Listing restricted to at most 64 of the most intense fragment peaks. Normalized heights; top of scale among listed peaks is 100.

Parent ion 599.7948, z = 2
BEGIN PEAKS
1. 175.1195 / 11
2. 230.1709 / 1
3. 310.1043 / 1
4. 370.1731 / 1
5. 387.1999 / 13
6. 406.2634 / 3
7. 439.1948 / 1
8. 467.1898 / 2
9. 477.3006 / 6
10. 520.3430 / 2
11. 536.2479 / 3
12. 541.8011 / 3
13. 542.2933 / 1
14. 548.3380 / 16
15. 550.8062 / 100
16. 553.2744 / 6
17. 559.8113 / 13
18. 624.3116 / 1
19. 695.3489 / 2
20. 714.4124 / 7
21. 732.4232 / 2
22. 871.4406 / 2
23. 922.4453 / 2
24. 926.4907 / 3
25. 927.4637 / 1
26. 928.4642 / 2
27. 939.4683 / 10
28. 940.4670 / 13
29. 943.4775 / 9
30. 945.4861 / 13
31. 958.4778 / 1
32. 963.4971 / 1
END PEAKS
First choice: (+304.21)-TAAPS(+79.97)PDR
Chance of being right: 0.99
Chemical formula: C41[13C]7H81N12[15N]2O19P; Theoretical neutral mass: 1197.5716 Da; Mass error: +2.9 ppm; Explained intensity: 68%; Backbone bonds with an ion: 5 of 7; From protein: Potassium/sodium hyperpolarization-activated cyclic nucleotide-gated channel 2 (Hcn2, O88703); Species: Mus musculus; Neutral mass: 1197.575 Da
Fragment ions:
* 175.1195 = y1
* 370.1731 = y3-NH3
* 387.1999 = y3
* 406.2634 = b1
* 477.3006 = b2
* 520.3430 = a3
* 548.3380 = b3
* 550.8062 = p-H3PO4++
* 553.2744 = y5-H3PO4
* 624.3116 = y6-H3PO4
* 695.3489 = y7-H3PO4
* 714.4124 = b5-H3PO4
* 926.4907 = b7-H3PO4

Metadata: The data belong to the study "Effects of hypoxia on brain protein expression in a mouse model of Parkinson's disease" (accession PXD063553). The sample analysed here came from Mus musculus. The study tests whether chronic continuous hypoxia (11% oxygen) prevents neurodegeneration in a mouse Parkinson's disease model made by intrastriatal injection of alpha-synuclein preformed fibrils, with alpha-synuclein monomer as the control. Substantia nigra proteomes and phosphoproteomes from four groups (monomer or fibril injection, each under normoxia or hypoxia) were quantified by TMTpro multiplexing. Recorded for this sample: strain: C57BL/6J; material: substantia nigra; extract: phosphopeptide enrichment (Fe-NTA); method: TMTpro multiplex, Orbitrap LC-MS/MS; mixed conditions: alpha-synuclein monomer or preformed fibril injection, normoxia (21% oxygen) or hypoxia (11% oxygen). Proteolysis: trypsin. Ions fragmented via HCD.